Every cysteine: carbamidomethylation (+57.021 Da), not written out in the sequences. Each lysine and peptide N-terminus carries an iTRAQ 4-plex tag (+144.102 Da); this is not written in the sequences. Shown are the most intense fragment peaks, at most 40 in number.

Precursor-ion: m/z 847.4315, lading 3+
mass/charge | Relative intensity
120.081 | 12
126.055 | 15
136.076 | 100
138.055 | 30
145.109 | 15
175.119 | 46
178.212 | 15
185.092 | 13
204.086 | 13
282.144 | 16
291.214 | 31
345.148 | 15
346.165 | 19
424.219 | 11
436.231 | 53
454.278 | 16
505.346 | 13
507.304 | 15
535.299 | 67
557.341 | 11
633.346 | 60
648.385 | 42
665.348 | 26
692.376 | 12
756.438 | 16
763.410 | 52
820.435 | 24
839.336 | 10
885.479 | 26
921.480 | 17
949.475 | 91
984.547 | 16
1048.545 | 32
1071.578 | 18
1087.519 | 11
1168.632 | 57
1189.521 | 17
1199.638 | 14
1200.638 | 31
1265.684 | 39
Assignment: YQVLDGEVYPPSVEQASVLM(ox)R
Confidence in the match: 99%
Other candidates: none
Modifications: oxidation on M20
Calculated monoisotopic mass: 2539.2750 Da
Precursor mass error: -0.9 ppm
Explained intensity: 76%
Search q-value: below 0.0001
Organism: Mus musculus
Observed mass: 2539.273 Da
Order taken from the database: Y1-Q2, P10-Q15, A16-M20
Assigned peaks:
* 136.076 = Imm-Y
* 949.475 = b7+
* 535.299 = b3+
* 633.346 = y12-CH4SO++
* 1168.632 = y11-CH4SO+
* 436.231 = b2+
* 763.410 = b5+
* 175.119 = y1+
* 648.385 = b4+
* 1265.684 = y12-CH4SO+
* 1048.545 = b8+
* 665.348 = y12++
* 885.479 = y8-CH4SO+
* 820.435 = b6+
* 1071.578 = y10-CH4SO+
* 921.480 = a7+
* 756.438 = y7-CH4SO+
* 984.547 = y9-CH4SO+
* 282.144 = internal PPS
* 507.304 = a3+
* 145.109 = whole tag
* 185.092 = internal PS
* 692.376 = y6+
* 557.341 = y5-CH4SO+

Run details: Species of origin: Mus musculus. Protease used: trypsin. MS used: Q Exactive.